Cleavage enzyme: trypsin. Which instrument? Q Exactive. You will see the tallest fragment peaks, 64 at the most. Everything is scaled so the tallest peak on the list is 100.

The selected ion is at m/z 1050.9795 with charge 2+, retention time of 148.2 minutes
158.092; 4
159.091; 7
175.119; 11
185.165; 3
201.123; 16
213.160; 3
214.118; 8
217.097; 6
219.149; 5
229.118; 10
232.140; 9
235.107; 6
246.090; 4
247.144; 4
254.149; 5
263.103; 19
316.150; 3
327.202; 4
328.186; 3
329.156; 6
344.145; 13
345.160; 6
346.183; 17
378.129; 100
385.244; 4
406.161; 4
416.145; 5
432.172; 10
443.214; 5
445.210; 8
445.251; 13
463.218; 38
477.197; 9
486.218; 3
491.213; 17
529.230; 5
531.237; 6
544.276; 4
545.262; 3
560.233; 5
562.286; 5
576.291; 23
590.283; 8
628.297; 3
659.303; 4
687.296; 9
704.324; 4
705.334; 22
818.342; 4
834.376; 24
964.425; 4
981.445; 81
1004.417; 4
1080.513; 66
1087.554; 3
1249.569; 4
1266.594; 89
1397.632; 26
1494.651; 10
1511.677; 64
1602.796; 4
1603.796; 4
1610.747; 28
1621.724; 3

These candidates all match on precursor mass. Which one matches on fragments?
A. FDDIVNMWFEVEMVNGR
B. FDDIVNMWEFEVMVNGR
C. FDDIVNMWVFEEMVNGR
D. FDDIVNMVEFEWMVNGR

Best fit: C
b and y ions matched in the spectrum: 16 for A, 15 for B, 18 for C and 14 for D.

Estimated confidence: 99%
Peak assignments: 158.092 (y(1)-NH3), 159.091 (imm W), 175.119 (y(1)), 185.165 (int(IV-CO)), 201.123 (int(DI-CO)), 213.160 (int(IV)), 214.118 (int(VN)), 219.149 (int(VF-CO)), 229.118 (int(DI)), 232.140 (y(2)), 235.107 (a(2)), 246.090 (int(NM)), 247.144 (int(VF)), 263.103 (b(2)), 327.202 (int(IVN)), 328.186 (int(DIV)), 329.156 (y(3)-NH3), 344.145 (int(DDI)), 345.160 (int(VNM)), 346.183 (y(3)), 378.129 (b(3)), 406.161 (int(FEE)), 432.172 (int(NMW)), 443.214 (int(DDIV)), 445.251 (y(4)), 463.218 (a(4)), 491.213 (b(4)), 531.237 (int(VNMW)), 562.286 (a(5)), 576.291 (y(5)), 590.283 (b(5)), 687.296 (b(6)-NH3), 704.324 (b(6)), 705.334 (y(6)), 818.342 (b(7)-NH3), 834.376 (y(7)), 964.425 (y(8)-NH3), 981.445 (y(8)), 1004.417 (b(8)-NH3), 1080.513 (y(9)), 1249.569 (b(10)-H2O), 1266.594 (y(10)), 1397.632 (y(11)), 1494.651 (y(12)-NH3), 1511.677 (y(12)), 1610.747 (y(13))